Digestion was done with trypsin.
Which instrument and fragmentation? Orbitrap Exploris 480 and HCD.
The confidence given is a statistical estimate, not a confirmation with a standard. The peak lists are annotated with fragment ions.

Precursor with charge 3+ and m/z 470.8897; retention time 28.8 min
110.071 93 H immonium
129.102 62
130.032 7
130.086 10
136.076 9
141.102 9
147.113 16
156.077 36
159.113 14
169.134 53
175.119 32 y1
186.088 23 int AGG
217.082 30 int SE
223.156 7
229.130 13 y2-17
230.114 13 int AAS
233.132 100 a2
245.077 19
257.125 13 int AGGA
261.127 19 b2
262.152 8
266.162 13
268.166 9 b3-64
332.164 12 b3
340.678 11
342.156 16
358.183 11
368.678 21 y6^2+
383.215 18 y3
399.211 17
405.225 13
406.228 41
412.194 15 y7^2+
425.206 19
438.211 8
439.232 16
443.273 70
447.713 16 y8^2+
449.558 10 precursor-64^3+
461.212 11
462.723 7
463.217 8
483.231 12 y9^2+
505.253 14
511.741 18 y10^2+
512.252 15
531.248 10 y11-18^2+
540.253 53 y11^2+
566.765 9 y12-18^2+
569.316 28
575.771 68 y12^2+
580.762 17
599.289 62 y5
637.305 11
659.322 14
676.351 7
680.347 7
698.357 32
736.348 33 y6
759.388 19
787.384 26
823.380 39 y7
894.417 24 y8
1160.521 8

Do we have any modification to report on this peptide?
Yes, this peptide carries oxidation on M1.

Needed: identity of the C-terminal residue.
Arginine, R.

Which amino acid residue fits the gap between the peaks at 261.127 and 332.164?
A difference of 71.037 is observed; it matches alanine (A), residue mass 71.037.

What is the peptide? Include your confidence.
M[Oxidation]IAGGAASHSEHAR (99%)

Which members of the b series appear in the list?
b2 and b3.